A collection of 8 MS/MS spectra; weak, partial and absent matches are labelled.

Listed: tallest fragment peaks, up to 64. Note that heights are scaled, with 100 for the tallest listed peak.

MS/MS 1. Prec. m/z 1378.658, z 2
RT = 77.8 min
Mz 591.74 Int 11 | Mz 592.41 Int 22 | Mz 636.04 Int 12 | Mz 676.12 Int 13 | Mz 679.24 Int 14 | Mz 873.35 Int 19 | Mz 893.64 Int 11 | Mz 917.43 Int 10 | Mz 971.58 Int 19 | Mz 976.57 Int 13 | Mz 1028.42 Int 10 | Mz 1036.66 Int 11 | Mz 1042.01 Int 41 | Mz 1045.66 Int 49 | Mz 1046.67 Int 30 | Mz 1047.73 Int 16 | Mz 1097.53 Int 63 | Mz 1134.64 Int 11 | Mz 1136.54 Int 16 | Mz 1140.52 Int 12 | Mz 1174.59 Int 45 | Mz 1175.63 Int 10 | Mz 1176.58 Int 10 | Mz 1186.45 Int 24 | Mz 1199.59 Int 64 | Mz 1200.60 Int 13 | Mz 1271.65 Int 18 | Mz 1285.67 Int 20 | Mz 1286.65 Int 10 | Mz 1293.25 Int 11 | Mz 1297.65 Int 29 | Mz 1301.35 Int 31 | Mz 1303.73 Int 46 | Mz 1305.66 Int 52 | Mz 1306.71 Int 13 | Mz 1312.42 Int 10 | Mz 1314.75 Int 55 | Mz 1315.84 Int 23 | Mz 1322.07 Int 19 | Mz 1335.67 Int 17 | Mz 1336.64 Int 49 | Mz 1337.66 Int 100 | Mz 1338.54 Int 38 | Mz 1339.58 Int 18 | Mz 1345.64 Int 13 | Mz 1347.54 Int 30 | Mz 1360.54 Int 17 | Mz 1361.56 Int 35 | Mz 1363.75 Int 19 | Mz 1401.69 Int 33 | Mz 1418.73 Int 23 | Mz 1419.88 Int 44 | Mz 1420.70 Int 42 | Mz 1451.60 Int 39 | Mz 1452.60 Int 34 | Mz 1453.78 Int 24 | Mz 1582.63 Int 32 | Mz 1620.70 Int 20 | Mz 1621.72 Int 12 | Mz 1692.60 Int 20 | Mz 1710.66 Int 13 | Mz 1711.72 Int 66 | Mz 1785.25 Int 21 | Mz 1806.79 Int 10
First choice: (+229.16)-EGEEPTVYSDDEEPK(+229.16)DETAR at M+2
Certainty: fairly confident
Modified residues: a TMT 6/10/11-plex tag on the N-terminus and a TMT 6/10/11-plex tag on K15
Protein match: Membrane-associated progesterone receptor component 1 (Pgrmc1, O55022)
Position in protein: 173-192
Peak labels: 971.58 [b7], 1045.66 [y7], 1046.67 [y7 isotope], 1134.64 [b8], 1174.59 [y8], 1175.63 [y8 isotope], 1285.67 [y9-H2O], 1286.65 [y9-H2O isotope], 1303.73 [y9], 1336.64 [b10], 1418.73 [y10], 1451.60 [b11], 1452.60 [b11 isotope], 1620.70 [y12], 1621.72 [y12 isotope], 1806.79 [b14]

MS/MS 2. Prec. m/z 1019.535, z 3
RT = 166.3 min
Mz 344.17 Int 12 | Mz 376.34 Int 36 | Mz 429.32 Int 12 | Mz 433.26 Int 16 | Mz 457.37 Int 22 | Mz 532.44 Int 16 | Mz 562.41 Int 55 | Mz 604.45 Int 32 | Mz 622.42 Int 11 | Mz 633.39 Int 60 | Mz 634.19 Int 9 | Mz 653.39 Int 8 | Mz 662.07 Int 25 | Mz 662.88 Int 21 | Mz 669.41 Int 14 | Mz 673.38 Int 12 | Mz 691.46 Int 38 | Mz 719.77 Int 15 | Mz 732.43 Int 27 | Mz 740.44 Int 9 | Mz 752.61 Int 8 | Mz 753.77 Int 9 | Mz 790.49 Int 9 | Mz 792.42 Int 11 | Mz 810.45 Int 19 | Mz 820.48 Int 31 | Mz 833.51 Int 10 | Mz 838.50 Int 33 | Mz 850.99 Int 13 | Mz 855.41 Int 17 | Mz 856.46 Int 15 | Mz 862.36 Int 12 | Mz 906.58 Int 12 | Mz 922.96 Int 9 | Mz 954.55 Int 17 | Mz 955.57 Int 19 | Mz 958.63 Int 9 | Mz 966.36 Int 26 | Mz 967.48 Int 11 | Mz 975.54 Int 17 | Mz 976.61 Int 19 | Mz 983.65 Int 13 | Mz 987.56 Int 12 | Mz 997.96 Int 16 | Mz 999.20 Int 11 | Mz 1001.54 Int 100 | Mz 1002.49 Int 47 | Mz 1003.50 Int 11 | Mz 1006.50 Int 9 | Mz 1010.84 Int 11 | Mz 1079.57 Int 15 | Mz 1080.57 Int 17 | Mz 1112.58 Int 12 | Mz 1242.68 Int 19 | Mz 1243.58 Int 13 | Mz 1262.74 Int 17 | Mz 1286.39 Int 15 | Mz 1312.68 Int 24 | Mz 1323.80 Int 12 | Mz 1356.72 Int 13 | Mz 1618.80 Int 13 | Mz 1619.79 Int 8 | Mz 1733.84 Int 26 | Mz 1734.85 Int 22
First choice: (+229.16)-AVYSN(+0.98)SDIYLFDDPLSAVDAHVGK(+229.16) at M+1
Certainty: tentative
Also possible: (+229.16)-AVYSNSDIYLFDDPLSAVDAHVGK(+229.16) at M+2 (tentative)
The 1 Da shift has two readings: isotope or deamidation.
Protein match: Multidrug resistance-associated protein 1 (Abcc1, O35379)
Position in protein: 781-804
Peak labels (first sequence): 376.34 [y1], 433.26 [y2], 532.44 [y3], 622.42 [a4 or b9^2], 662.07 [y11^2], 669.41 [y4], 719.77 [y12^2], 740.44 [y5], 838.50 [y6-NH3], 855.41 [y6], 954.55 [y7], 1080.57 [b8], 1112.58 [y9], 1262.74 [b21^2], 1356.72 [b10], 1618.80 [b12], 1619.79 [b12 isotope], 1733.84 [b13], 1734.85 [b13 isotope]

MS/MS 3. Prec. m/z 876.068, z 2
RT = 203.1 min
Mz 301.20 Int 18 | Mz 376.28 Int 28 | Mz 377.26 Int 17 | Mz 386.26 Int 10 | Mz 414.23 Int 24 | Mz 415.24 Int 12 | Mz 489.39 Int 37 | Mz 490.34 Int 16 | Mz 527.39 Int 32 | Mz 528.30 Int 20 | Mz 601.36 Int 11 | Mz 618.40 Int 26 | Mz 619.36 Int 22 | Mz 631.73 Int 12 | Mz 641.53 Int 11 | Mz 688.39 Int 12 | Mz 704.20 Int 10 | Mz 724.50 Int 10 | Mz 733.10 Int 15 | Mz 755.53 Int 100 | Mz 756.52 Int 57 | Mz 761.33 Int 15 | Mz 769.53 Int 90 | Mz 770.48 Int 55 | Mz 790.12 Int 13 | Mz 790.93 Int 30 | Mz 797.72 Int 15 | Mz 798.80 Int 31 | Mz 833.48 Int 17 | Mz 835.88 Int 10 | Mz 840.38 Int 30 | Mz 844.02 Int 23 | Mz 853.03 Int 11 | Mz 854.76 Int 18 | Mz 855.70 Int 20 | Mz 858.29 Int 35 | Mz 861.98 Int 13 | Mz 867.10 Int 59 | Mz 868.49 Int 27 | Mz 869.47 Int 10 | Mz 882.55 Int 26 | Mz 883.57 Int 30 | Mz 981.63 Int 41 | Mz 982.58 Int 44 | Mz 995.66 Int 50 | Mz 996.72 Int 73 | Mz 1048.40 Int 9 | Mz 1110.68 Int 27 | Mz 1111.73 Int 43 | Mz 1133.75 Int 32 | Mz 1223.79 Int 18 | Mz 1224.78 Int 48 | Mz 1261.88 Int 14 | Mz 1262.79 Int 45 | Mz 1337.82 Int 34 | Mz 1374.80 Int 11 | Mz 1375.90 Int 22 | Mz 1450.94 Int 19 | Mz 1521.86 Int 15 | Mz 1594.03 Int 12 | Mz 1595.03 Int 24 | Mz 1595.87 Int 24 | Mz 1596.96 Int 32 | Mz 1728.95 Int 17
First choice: (+229.16)-ALLLEILHEIK(+229.16) at M+1
Certainty: confident
Modified residues: a TMT 6/10/11-plex tag on the N-terminus and a TMT 6/10/11-plex tag on K11
Protein match: ERO1-like protein alpha (Ero1a, Q8R180)
Position in protein: 338-348
Peak labels: 301.20 [b1], 376.28 [y1], 386.26 [a2], 414.23 [b2], 489.39 [y2], 490.34 [y2 isotope], 527.39 [b3], 601.36 [y3-NH3], 618.40 [y3], 755.53 [y4], 756.52 [y4 isotope], 769.53 [b5], 770.48 [b5 isotope], 868.49 [y5], 869.47 [y5 isotope], 882.55 [b6], 981.63 [y6], 995.66 [b7], 1110.68 [y7], 1223.79 [y8], 1261.88 [b9], 1374.80 [b10]

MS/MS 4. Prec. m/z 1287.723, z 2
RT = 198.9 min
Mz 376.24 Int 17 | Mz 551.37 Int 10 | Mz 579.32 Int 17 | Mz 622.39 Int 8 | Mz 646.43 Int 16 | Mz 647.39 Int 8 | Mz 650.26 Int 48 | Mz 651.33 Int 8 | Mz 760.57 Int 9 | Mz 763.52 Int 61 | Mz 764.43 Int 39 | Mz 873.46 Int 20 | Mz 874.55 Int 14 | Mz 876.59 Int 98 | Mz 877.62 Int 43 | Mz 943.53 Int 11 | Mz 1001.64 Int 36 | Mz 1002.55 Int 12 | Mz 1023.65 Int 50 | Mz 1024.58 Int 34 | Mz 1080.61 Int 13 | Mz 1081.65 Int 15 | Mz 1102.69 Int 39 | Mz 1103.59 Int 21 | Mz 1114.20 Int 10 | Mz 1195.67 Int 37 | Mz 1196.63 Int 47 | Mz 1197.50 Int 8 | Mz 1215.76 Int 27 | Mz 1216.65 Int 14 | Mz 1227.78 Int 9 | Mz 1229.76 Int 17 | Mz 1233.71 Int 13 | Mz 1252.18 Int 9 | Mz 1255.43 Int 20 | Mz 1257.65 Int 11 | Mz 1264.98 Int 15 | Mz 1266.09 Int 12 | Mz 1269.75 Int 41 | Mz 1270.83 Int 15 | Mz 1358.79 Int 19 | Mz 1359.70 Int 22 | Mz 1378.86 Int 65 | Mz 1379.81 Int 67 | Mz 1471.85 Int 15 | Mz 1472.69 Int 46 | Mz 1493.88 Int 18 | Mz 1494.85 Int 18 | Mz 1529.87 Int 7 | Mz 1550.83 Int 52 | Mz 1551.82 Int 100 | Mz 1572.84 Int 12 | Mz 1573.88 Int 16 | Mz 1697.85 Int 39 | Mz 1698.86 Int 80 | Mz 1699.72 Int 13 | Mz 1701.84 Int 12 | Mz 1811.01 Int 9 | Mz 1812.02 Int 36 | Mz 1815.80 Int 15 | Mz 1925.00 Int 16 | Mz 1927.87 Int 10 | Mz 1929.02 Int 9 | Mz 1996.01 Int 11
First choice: (+229.16)-VSYALLFGDYLTQNIQAAK(+229.16) at M+1
Certainty: fairly confident
Modified residues: a TMT 6/10/11-plex tag on the N-terminus and a TMT 6/10/11-plex tag on K19
Protein match: Protein sel-1 homolog 1 (Sel1l, Q9Z2G6)
Position in protein: 221-239
Peak labels: 376.24 [y1], 551.37 [a3], 579.32 [b3], 622.39 [a4], 646.43 [y4], 647.39 [y4 isotope], 650.26 [b4], 651.33 [b4 isotope], 763.52 [b5], 764.43 [b5 isotope], 873.46 [y6], 874.55 [y6 isotope], 876.59 [b6], 877.62 [b6 isotope], 1001.64 [y7], 1002.55 [y7 isotope], 1023.65 [b7], 1024.58 [b7 isotope], 1080.61 [b8], 1102.69 [y8], 1103.59 [y8 isotope], 1114.20 [y18-H2O^2], 1195.67 [b9], 1215.76 [y9], 1216.65 [y9 isotope], 1358.79 [b10], 1378.86 [y10], 1379.81 [y10 isotope], 1471.85 [b11], 1493.88 [y11], 1494.85 [y11 isotope], 1550.83 [y12], 1572.84 [b12], 1697.85 [y13], 1811.01 [y14]

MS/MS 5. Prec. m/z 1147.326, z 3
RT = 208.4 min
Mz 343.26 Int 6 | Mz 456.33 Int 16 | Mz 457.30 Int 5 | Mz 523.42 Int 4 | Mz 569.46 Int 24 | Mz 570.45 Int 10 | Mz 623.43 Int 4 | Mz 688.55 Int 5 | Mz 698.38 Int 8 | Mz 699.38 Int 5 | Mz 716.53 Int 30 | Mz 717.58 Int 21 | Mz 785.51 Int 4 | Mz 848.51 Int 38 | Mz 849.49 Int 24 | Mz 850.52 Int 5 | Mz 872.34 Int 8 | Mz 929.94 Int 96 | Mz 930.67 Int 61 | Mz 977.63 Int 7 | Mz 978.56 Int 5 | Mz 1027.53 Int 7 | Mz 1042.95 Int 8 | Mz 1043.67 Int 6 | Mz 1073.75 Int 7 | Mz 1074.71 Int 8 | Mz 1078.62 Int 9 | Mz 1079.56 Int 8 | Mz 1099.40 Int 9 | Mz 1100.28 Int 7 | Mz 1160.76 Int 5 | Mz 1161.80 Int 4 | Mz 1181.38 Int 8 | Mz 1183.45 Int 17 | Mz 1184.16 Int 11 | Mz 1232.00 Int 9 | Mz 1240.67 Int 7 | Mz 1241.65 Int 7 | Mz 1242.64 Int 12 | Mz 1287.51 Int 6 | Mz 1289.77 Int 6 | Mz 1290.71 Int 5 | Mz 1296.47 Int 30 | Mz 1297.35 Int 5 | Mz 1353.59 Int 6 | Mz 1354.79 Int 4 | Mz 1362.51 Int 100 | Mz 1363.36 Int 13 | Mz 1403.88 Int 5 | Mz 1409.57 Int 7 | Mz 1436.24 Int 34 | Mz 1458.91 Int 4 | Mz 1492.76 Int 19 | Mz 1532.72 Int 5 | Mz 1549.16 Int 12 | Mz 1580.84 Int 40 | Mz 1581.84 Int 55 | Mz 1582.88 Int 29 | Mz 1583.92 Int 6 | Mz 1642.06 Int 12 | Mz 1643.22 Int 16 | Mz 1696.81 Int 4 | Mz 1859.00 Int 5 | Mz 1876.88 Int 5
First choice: (+229.16)-LLLFPFLSPQ(+0.98)K(+229.16)DPEIYTEPEVFK(+229.16) at M+1
Certainty: fairly confident
Modified residues: a TMT 6/10/11-plex tag on the N-terminus, deamidation on Q10, a TMT 6/10/11-plex tag on K11 and a TMT 6/10/11-plex tag on K23
Protein match: Prostacyclin synthase (Ptgis, O35074)
Position in protein: 384-406
Peak labels: 343.26 [b1], 456.33 [b2], 457.30 [b2 isotope], 523.42 [y2], 569.46 [b3], 570.45 [b3 isotope], 688.55 [a4], 716.53 [b4], 785.51 [a5], 848.51 [y5], 849.49 [y5 isotope], 929.94 [b12^2], 977.63 [y6], 1042.95 [b14^2], 1073.75 [b7], 1078.62 [y7], 1099.40 [b15^2], 1160.76 [b8], 1161.80 [b8 isotope], 1181.38 [b16^2], 1183.45 [y16^2], 1232.00 [b17^2], 1241.65 [y8], 1296.47 [b18^2], 1362.51 [y19^2], 1409.57 [b20^2], 1436.24 [y20^2], 1458.91 [b21^2], 1492.76 [y21^2], 1549.16 [y22^2], 1580.84 [y11], 1859.00 [b12]

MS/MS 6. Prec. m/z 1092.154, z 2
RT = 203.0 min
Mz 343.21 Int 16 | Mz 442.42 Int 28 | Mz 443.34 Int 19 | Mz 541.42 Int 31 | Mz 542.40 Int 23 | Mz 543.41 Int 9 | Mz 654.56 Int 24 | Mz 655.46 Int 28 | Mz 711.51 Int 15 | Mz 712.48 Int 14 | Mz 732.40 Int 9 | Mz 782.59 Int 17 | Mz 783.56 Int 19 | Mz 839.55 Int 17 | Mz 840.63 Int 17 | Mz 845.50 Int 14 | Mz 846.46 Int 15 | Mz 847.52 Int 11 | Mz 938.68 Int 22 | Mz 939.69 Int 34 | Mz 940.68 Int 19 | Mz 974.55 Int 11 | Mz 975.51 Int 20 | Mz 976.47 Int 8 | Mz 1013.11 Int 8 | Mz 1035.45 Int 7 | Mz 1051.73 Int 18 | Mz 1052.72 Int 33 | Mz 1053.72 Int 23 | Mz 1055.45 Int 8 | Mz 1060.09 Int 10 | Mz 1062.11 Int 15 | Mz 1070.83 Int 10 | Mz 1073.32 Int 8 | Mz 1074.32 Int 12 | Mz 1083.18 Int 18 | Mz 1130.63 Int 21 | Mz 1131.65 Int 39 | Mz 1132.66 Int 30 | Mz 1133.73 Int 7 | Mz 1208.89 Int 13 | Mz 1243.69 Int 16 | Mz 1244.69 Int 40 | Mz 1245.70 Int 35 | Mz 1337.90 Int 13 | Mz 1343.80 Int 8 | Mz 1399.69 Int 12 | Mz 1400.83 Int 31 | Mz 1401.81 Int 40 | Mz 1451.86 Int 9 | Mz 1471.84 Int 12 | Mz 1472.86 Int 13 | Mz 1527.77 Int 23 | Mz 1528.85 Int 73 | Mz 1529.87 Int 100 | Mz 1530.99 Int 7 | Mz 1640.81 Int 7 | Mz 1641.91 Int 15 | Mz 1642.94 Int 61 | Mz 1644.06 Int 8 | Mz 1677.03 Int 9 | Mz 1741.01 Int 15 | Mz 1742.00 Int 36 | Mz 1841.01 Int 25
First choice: (+229.16)-LVVIGAGVIGVELGSVWQR at M+2
Certainty: confident
Modified residues: a TMT 6/10/11-plex tag on the N-terminus
Protein match: Dihydrolipoyl dehydrogenase, mitochondrial (Dld, O08749)
Position in protein: 216-234
Peak labels: 343.21 [b1], 442.42 [b2], 541.42 [b3], 654.56 [b4], 711.51 [b5], 732.40 [y6], 782.59 [b6], 839.55 [b7], 845.50 [y7], 938.68 [b8], 974.55 [y8], 1051.73 [b9], 1130.63 [y10], 1243.69 [y11], 1399.69 [y13], 1527.77 [y15], 1640.81 [y16]

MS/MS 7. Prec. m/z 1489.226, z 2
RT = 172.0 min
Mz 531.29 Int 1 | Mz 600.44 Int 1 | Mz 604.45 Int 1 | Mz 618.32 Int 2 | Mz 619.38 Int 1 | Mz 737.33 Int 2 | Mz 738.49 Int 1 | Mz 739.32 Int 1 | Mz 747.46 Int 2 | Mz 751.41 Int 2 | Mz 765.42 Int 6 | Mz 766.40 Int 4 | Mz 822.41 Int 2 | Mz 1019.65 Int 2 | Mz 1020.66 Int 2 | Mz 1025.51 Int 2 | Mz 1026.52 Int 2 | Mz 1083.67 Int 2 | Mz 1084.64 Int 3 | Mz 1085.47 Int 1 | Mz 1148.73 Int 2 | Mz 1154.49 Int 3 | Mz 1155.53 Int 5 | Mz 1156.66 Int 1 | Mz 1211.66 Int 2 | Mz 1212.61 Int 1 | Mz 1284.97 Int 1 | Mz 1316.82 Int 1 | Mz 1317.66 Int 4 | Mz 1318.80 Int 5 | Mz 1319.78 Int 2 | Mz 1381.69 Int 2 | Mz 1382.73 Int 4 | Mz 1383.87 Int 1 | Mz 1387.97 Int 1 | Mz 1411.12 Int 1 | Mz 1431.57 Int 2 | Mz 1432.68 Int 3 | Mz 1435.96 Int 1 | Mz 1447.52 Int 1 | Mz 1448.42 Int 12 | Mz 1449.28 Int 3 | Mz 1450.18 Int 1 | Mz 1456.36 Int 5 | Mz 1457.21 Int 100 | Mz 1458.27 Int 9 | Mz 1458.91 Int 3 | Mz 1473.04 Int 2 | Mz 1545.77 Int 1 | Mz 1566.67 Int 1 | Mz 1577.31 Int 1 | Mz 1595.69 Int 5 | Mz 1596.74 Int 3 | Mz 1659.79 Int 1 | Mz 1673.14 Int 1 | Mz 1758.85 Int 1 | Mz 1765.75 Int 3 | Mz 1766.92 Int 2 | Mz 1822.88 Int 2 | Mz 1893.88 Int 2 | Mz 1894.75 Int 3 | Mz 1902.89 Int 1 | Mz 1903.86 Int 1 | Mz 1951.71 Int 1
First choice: (+229.16)-DWSFPYEYN(+0.98)YGLQGGM(+15.99)AFLDK(+229.16) at M+1
Certainty: leaning
Also possible: (+229.16)-DWSFPYEYNYGLQ(+0.98)GGM(+15.99)AFLDK(+229.16) at M+1 (doubtful)
Protein match: Atlastin-3 (Atl3, Q91YH5)
Position in protein: 214-234
Peak labels (first sequence): 618.32 [b3], 747.46 [b4-H2O], 765.42 [b4], 1154.49 [b7], 1211.66 [y9], 1212.61 [y9 isotope], 1317.66 [b8], 1432.68 [b9], 1595.69 [b10], 1596.74 [b10 isotope], 1765.75 [b12], 1766.92 [b12 isotope], 1822.88 [y14], 1893.88 [b13]

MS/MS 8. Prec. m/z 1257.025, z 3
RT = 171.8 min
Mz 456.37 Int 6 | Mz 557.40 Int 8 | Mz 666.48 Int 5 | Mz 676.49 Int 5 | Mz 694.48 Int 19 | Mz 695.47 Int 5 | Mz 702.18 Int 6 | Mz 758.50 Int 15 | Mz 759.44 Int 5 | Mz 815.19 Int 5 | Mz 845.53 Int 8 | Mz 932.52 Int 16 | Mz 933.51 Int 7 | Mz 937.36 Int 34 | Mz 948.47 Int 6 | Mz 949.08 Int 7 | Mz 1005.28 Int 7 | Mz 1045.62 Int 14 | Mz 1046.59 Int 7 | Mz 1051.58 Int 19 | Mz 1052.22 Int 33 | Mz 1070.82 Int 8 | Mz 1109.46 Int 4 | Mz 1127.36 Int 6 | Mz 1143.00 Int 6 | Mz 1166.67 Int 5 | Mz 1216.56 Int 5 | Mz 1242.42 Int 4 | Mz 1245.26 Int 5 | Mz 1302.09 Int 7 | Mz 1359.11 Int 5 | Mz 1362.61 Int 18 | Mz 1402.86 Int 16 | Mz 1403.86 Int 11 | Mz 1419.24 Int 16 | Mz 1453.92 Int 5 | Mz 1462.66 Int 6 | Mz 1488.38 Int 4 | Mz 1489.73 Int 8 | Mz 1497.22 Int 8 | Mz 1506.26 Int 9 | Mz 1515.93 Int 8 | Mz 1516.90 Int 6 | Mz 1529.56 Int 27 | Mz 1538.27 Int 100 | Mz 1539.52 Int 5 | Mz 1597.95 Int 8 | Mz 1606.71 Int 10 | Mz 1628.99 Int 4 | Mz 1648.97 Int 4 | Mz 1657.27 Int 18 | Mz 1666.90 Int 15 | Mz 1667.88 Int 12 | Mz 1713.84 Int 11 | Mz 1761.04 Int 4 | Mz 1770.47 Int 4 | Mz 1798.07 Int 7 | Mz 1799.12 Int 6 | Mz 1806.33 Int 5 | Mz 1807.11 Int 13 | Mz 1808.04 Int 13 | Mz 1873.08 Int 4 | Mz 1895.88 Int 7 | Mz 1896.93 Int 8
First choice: (+229.16)-IITHPNFNGN(+0.98)TLDNDIMLIK(+229.16)LSSPATLNSR
Certainty: tentative
Also possible: (+229.16)-IITHPNFN(+0.98)GNTLDNDIMLIK(+229.16)LSSPATLNSR (doubtful); (+229.16)-IITHPNFNGNTLDN(+0.98)DIMLIK(+229.16)LSSPATLNSR (doubtful)
Protein match: Trypsin (P00761)
Position in protein: 78-107
Peak labels (first sequence): 456.37 [b2], 557.40 [b3], 666.48 [a4], 676.49 [b4-H2O], 694.48 [b4], 695.47 [b4 isotope], 702.18 [y11^2], 758.50 [y7], 759.44 [y7 isotope], 815.19 [y13^2], 845.53 [y8], 932.52 [y9], 933.51 [y9 isotope], 937.36 [y15^2], 949.08 [b15^2], 1045.62 [y10], 1046.59 [y10 isotope], 1051.58 [y17^2], 1070.82 [b17^2], 1143.00 [y29^3], 1166.67 [b8], 1302.09 [y22^2], 1359.11 [y23^2], 1362.61 [b20^2], 1402.86 [y11], 1403.86 [y11 isotope], 1419.24 [b21^2], 1453.92 [b22-H2O^2], 1489.73 [y25^2], 1506.26 [b23^2], 1515.93 [y12], 1516.90 [y12 isotope], 1529.56 [y26-H2O^2], 1538.27 [y26^2], 1597.95 [y27-H2O^2], 1606.71 [y27^2], 1628.99 [y13], 1657.27 [y28^2], 1713.84 [y29^2], 1798.07 [b29^2], 1873.08 [y15]

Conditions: Material from Mus musculus was analysed. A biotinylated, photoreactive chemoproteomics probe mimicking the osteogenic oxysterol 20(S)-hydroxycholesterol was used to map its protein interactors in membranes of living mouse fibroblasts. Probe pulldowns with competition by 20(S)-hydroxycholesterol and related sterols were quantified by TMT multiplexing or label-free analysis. Conditions of this sample: strain: NIH3T3; material: cell lysate; extract: biotinylated 20(S)-hydroxycholesterol probe pulldown; method: TMT6plex labelling, real-time search. The digestion used trypsin. Spectra were acquired by CID fragmentation. Fragment tolerance: 0.5 m/z.